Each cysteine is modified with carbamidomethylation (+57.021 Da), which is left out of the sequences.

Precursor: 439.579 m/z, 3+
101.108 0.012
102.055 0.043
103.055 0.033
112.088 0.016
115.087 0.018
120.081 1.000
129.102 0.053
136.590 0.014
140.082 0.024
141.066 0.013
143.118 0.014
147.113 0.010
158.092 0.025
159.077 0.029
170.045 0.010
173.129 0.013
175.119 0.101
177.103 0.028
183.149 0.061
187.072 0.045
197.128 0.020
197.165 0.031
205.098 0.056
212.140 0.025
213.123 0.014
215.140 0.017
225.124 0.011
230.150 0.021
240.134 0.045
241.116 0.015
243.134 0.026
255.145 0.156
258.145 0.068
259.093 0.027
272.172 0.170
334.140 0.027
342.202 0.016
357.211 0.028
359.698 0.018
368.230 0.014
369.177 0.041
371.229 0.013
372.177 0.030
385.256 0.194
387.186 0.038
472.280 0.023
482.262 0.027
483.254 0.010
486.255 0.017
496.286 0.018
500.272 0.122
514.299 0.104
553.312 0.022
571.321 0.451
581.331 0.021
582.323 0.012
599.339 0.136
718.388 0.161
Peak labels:
- 175.119: y1
- 272.172: y2
- 136.590: y2^2
- 385.256: y3
- 514.299: y4
- 571.321: y5
- 718.388: y6
- 359.698: y6^2
- 258.145: b2
- 387.186: b3
- 500.272: b4
- 599.339: b5
- 158.092: y1-NH3
- 255.145: y2-NH3
- 368.230: y3-NH3
- 496.286: y4-H2O
- 553.312: y5-H2O
- 240.134: b2-H2O
- 241.116: b2-NH3
- 369.177: b3-H2O
- 482.262: b4-H2O
- 581.331: b5-H2O
- 101.108: a1
- 230.150: a2
- 472.280: a4
- 159.077: internal-GE-CO
- 177.103: internal-FG-CO
- 187.072: internal-GE
- 205.098: internal-FG
- 215.140: internal-EL-CO
- 225.124: internal-EL-H2O
- 243.134: internal-EL
- 259.093: internal-EE
- 334.140: internal-FGE
- 342.202: internal-ELV
- 372.177: internal-EEL
- 102.055: Imm-E
- 112.088: Imm-R-NH3
- 120.081: Imm-F
Candidates: {"KEELVFGELPR": 0.99}
Mods: none | Molecular formula: C60H97N15O18 | Theoretical neutral mass: 1315.7136 Da | Intensity explained: 89% | Backbone bonds with an ion: 9 of 10 | Residues whose order the peaks leave open: K1-E2

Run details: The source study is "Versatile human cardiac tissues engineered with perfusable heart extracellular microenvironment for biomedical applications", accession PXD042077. The sample was sourced from Sus scrofa domesticus. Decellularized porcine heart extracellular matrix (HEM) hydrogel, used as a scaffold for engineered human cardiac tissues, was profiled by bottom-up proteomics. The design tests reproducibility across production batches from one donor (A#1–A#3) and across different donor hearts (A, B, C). Sample details: material: decellularized heart extracellular matrix hydrogel. Protein cleavage by trypsin. The instrument was Q Exactive HF, and the fragmentation method was HCD.